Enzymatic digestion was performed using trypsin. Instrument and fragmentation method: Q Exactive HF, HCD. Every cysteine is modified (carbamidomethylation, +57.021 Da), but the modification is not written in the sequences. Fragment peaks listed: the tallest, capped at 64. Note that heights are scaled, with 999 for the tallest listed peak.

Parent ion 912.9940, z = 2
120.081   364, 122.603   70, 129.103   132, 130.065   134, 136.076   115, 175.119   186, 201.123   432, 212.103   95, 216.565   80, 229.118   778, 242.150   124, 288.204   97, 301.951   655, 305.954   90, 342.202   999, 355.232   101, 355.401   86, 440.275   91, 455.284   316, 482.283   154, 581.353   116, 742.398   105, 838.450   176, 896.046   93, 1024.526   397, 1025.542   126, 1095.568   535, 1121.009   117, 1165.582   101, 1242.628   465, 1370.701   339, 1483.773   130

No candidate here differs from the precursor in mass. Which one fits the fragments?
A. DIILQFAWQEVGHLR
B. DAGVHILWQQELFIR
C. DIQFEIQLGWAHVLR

Best fit: A

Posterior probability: 99%
Matched peaks: 175.119 y1; 288.204 y2; 482.283 y4; 581.353 y5; 838.450 y7; 1024.526 y8; 1095.568 y9; 1242.628 y10; 1370.701 y11; 1483.773 y12; 742.398 y12++; 229.118 b2; 342.202 b3; 455.284 b4; 201.123 a2; 242.150 int LQ; 355.232 int ILQ; 120.081 immonium F